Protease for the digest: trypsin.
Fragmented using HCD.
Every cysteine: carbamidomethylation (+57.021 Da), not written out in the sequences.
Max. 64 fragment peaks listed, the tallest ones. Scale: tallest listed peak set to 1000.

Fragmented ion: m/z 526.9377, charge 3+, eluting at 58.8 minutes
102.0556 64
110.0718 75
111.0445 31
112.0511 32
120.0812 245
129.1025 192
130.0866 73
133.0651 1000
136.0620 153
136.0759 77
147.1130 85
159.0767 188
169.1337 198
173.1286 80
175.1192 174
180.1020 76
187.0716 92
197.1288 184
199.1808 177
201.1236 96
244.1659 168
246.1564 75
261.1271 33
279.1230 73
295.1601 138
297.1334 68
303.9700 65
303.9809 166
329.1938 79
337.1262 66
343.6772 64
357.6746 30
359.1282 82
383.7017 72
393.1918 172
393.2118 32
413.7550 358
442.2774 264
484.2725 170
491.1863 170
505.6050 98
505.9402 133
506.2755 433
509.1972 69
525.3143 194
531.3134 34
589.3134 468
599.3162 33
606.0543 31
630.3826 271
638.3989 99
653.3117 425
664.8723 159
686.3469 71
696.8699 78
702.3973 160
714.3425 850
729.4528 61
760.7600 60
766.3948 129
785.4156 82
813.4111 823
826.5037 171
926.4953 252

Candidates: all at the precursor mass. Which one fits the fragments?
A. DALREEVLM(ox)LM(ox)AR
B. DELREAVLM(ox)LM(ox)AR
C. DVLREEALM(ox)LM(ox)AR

A, i.e. DALREEVLM(ox)LM(ox)AR.

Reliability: 0.99
Annotation: 175.1192 = y1; 246.1564 = y2; 393.1918 = y3; 506.2755 = y4; 653.3117 = y5; 766.3948 = y6; 383.7017 = y6++; 696.8699 = y11++; 187.0716 = b2; 714.3425 = b6; 357.6746 = b6++; 813.4111 = b7; 926.4953 = b8; 329.1938 = y3-CH4SO; 442.2774 = y4-CH4SO; 589.3134 = y5-CH4SO; 702.3973 = y6-CH4SO; 664.8723 = y11-CH4SO++; 159.0767 = a2; 686.3469 = a6; 785.4156 = a7; 505.6050 = prec-CH4SO+++; 102.0556 = E immonium; 505.9402 = prec-CH4SO+++ iso1